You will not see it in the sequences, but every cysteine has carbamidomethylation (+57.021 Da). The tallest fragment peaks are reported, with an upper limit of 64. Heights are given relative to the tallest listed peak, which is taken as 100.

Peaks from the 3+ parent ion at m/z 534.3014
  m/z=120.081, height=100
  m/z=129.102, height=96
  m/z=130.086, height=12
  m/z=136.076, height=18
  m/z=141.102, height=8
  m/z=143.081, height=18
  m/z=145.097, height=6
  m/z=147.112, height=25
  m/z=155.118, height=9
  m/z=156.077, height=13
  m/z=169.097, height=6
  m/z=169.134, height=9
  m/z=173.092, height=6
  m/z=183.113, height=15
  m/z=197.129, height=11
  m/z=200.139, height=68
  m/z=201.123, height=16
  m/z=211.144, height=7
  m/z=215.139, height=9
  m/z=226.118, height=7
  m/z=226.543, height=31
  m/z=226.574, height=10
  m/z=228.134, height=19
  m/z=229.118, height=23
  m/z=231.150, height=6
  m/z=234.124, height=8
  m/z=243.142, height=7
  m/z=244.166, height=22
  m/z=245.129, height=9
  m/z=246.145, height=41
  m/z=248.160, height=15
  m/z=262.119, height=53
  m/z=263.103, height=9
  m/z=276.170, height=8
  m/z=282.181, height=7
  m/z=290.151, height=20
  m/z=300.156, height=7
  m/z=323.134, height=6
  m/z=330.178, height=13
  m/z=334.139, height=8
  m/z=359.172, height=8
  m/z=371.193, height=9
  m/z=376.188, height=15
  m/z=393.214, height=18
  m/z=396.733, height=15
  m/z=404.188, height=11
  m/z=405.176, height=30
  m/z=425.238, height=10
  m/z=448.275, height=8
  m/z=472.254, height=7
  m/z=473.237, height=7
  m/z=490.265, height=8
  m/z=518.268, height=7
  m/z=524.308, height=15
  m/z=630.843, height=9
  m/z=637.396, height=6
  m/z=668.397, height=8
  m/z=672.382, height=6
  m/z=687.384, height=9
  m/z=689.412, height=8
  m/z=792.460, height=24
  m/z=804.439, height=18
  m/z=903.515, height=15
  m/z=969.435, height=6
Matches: {"NLLDNKVDLQSITK": "99%"}
PTMs: none
Theoretical neutral mass: 1599.8832 Da
Share of listed intensity explained: 29%
Bond coverage: 8 of 13
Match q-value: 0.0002
Observed mass: 1599.882 Da
Residues the ladder does not order: N1-L2, D4-K6, L9-Q10, S11-I12
Annotated peaks:
* 129.10 = y1-H2O+
* 130.09 = y1-NH3+
* 147.11 = y1+
* 200.14 = a2+
* 228.13 = b2+
* 248.16 = y2+
* 448.28 = y4+
* 630.84 = y11++
* 687.38 = y12++
* 689.41 = y6+
* 804.44 = y7+
* 903.52 = y8+

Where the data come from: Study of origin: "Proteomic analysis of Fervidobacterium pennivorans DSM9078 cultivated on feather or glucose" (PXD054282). Organism: Fervidobacterium pennivorans DSM 9078. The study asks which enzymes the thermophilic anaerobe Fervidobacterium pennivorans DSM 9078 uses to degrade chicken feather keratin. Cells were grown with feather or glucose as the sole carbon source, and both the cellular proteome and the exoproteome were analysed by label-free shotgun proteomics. Experimental condition: strain: DSM 9078; genome: CP003260. Protein digestion was performed with trypsin. For these measurements the instrument was Orbitrap Exploris 480.